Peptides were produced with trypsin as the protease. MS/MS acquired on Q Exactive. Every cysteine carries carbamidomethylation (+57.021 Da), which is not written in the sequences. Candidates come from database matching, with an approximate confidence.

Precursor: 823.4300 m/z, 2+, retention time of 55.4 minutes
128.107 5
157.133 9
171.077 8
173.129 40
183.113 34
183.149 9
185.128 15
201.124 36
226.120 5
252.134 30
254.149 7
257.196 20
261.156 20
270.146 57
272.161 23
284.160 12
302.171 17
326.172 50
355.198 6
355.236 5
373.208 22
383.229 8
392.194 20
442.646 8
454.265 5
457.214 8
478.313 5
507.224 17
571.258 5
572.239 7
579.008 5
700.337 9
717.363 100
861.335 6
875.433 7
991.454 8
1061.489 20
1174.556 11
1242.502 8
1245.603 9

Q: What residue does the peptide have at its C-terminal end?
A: Lysine, symbol K.

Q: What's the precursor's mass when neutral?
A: 1644.845 Da; that is (m/z − 1.00728) times 2.

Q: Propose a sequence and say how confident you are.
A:
- VTSIALADGTPLDMNK | very high, 99%

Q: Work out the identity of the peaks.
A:
| m/z | ion |
|---|---|
| 157.133 | internal IA-CO |
| 173.129 | a2+ |
| 183.113 | b2-H2O+ |
| 185.128 | internal IA |
| 201.124 | b2+ |
| 254.149 | internal SIA-H2O |
| 261.156 | y2+ |
| 270.146 | b3-H2O+ |
| 272.161 | internal SIA |
| 284.160 | internal TSI-H2O |
| 302.171 | internal TSI |
| 326.172 | internal PLD |
| 373.208 | internal TSIA |
| 383.229 | b4-H2O+ |
| 392.194 | y3+ |
| 454.265 | b5-H2O+ |
| 457.214 | internal PLDM |
| 507.224 | y4+ |
| 571.258 | internal PLDMN |
| 700.337 | y6-NH3+ |
| 717.363 | y6+ |
| 875.433 | y8+ |
| 1061.489 | y10+ |
| 1174.556 | y11+ |
| 1245.603 | y12+ |

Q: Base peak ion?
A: The annotation at m/z 717.363 is y6+, which stands for the last 6 residues (PLDMNK), charge 1+.

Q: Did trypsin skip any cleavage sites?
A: None were missed.